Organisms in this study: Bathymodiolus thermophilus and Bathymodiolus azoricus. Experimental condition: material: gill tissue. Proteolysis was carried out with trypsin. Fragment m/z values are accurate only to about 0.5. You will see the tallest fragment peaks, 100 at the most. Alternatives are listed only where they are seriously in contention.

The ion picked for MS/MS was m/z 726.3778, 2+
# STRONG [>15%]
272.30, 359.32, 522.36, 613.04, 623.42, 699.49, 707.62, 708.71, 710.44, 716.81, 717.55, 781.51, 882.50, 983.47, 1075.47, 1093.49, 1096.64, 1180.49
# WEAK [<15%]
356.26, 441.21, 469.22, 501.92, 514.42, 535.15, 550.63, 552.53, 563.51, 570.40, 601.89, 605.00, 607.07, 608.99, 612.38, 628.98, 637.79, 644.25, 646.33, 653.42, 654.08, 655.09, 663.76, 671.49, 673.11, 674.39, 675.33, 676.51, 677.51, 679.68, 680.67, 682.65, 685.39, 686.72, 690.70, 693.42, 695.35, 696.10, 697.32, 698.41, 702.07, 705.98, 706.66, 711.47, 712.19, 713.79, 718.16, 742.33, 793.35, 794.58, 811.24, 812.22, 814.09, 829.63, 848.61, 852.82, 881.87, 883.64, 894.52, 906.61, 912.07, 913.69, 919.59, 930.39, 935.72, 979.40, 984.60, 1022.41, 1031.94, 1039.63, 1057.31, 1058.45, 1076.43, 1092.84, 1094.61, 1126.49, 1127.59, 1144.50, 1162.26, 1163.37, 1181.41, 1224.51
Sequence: LNQLTTASTYSPR (99%)
Modifications: none | Calculated mass: 1450.7416 Da | Mass error: -0.4 ppm | Explained intensity: 45% | Bond coverage: 10 of 12 | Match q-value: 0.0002 | Residues the ladder does not order: L1-N2, P12-R13
Interpreted peaks: {"y2 +PR": 272.30, "y3 +S": 359.32, "y4 +Y": 522.36, "y5 +T": 623.42, "y6 +S": 710.44, "y7 +A": 781.51, "y8 +T": 882.50, "y9 +T": 983.47, "y10 +L": 1096.64, "y11²⁺ +Q": 613.04, "b3 +LNQ": 356.26, "b4 +L": 469.22, "b5 +T": 570.40, "b6 +T": 671.49, "b8 +AS": 829.63, "b10 +TY": 1093.49, "y6-NH3": 693.42, "b6-H2O": 653.42, "prec-H2O²⁺": 717.55, "y6 iso1": 711.47, "y8 iso1": 883.64, "y9 iso1": 984.60, "b10 iso1": 1094.61}